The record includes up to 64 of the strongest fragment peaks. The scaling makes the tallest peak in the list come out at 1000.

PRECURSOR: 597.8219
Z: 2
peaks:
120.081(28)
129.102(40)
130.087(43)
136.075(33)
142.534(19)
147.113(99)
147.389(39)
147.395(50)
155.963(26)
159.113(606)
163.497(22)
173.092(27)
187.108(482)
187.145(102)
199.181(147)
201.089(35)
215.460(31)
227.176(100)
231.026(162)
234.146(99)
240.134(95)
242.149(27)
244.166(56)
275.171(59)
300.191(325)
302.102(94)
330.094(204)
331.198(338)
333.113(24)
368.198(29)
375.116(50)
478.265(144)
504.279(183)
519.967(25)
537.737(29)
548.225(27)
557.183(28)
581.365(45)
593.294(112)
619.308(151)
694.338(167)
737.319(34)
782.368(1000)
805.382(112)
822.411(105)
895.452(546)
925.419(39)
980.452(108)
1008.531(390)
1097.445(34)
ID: SVLLYDTQQK (99%)
Mods: none
Elemental formula: C53H87N13O18
Backbone bonds with an ion: 7 of 9
Annotated peaks: y1-18 129.10; y1-17 130.09; imm. Y 136.08; y1 147.11; a2 159.11; b2 187.11; LL-28 internal 199.18; LL internal 227.18; y2 275.17; b3 300.19; y4 504.28; y5 619.31; y6 782.37; y7 895.45; y8 1008.53

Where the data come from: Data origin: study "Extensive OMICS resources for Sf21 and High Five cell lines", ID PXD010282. Organisms in this study: Spodoptera frugiperda and Trichoplusia ni. Experimental condition: strain: High Five; material: cells; extract: tryptic peptides, high pH reversed-phase prefractionated; method: MaxQuant Andromeda peak list, HCD FTMS. The protease here was trypsin. Fragments with a clear isotope pattern were recalculated as singly charged ions.